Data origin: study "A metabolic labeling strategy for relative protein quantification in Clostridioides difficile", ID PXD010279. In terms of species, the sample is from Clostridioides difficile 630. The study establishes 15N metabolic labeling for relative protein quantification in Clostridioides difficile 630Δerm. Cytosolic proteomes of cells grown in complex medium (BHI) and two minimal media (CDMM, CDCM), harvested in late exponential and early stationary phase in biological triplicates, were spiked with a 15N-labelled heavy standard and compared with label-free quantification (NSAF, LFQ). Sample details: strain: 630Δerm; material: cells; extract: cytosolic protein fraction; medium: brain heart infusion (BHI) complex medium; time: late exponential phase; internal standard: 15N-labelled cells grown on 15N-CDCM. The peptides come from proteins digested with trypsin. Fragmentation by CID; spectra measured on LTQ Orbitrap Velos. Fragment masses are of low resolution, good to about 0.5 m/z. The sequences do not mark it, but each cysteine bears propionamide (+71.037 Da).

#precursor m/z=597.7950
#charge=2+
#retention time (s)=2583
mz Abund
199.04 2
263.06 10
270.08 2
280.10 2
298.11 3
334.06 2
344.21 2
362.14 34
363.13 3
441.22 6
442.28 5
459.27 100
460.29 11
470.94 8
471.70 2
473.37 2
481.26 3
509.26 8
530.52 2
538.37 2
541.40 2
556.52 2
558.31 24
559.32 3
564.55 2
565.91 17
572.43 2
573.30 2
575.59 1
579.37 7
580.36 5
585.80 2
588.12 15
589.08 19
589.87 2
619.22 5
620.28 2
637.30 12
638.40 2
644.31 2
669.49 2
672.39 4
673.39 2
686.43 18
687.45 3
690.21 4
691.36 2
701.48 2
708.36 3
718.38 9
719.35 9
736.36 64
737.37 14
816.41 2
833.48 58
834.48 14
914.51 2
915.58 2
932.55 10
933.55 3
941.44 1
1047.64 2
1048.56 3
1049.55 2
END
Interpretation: M[Oxidation]DVFQVPTNK 99%
Precursor error: +0.3 ppm
Source protein: Protein translocase subunit SecA 1 (secA1, Q18CN0)
Measured neutral mass: 1193.575 Da
Stretches of unproven order: M1-D2, P7-N9
Peak labels:
m/z 263.06: b2
m/z 362.14: b3 or y3
m/z 441.22: y4-18
m/z 459.27: y4
m/z 460.29: y4 isotope
m/z 481.26: a4
m/z 509.26: b4
m/z 558.31: y5
m/z 559.32: y5 isotope
m/z 589.08: precursor-18^2+
m/z 619.22: b5-18
m/z 637.30: b5
m/z 638.40: b5 isotope
m/z 686.43: y6
m/z 687.45: y6 isotope
m/z 708.36: a6
m/z 718.38: b6-18
m/z 736.36: b6
m/z 737.37: b6 isotope
m/z 833.48: y7
m/z 834.48: y7 isotope
m/z 914.51: y8-18
m/z 932.55: y8
m/z 933.55: y8 isotope
m/z 1048.56: b9
m/z 1049.55: b9 isotope